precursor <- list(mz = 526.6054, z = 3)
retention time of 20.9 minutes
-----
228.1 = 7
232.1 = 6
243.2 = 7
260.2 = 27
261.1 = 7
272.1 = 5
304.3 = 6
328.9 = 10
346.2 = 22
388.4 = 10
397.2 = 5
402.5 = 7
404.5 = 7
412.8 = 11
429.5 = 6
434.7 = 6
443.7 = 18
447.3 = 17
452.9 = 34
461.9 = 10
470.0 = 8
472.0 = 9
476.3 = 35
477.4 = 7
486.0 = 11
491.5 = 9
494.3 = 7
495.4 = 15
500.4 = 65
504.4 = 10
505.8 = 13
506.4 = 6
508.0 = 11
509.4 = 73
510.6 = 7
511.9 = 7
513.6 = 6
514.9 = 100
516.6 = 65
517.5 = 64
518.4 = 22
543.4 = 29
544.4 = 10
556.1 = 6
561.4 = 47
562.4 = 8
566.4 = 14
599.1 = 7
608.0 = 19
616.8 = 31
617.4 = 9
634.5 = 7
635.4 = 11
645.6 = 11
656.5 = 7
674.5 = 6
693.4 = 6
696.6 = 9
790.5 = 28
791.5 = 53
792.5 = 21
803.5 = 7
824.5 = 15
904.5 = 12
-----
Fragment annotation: 232.1: y_2 +GR; 346.2: y_4 +GG; 447.3: y_5 +T; 561.4: y_6 +N; 674.5: y_7 +I; 388.4: y_8 2+ +T; 461.9: y_9 2+ +F; 505.8: y_10 2+ +S; 696.6: y_13 2+ +REP; 803.5: b_7; 402.5: b_7 2+; 904.5: b_8 +T; 452.9: b_8 2+; 509.4: b_9 2+ +I; 566.4: b_10 2+ +N; 616.8: b_11 2+ +T; 645.6: b_12 2+ +G; 543.4: y_6-H2O; 500.4: b_9-H2O 2+; 608.0: b_11-H2O 2+; 328.9: b_6 2+ or y_7-H2O 2+; 544.4: y_6-H2O iso1; 562.4: y_6 iso1
Leading candidate: SVREPSFTINTGGGR (0.99)
Mods: none
Calculated mass: 1576.7958 Da
Mass error: -0.9 ppm
Cleavages seen: 10 of 14
Protein: Uncharacterized protein (Tb05.28F8.800, Q57W22)
Protein's organism: Trypanosoma brucei
Order taken from the database: S1-V2, R3-P5, G14-R15

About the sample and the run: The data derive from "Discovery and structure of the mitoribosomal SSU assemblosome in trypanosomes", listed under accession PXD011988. The biological source of the sample is Trypanosoma brucei brucei TREU927. Sample details: strain: TREU927; material: affinity-purified mitoribosomal small subunit assembly intermediate. The protein sample was treated with trypsin for digestion. Data were collected on LTQ Orbitrap Elite. The fragment scans are low resolution (about ±0.5 m/z).